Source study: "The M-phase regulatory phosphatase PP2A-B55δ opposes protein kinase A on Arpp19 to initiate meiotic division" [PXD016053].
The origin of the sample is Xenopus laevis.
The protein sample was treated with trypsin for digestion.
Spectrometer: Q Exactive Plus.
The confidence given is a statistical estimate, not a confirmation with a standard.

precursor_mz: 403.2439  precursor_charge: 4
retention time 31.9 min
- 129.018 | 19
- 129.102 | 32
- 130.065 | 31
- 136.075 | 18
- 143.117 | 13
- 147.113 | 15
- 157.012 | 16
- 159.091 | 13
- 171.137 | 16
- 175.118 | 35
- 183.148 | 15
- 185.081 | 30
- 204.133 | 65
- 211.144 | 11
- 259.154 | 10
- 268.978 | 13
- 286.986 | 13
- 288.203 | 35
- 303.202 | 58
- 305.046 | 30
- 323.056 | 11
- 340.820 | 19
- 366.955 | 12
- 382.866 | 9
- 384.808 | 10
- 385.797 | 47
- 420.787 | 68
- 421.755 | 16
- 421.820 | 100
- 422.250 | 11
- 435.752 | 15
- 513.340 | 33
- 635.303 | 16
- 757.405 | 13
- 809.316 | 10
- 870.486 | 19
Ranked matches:
- KKELEEIVQPIVGK 0.99
Modifications: none; Bonds covered: 7 of 13; Order not shown by the fragments: E3-E6, V8-Q9, P10-I11
Identified fragments: b2 2+ 129.102 | y1 147.113 | y2 204.133 | y3 303.202 | b7 2+ 435.752 | y5 513.340 | b6 757.405 | b7 870.486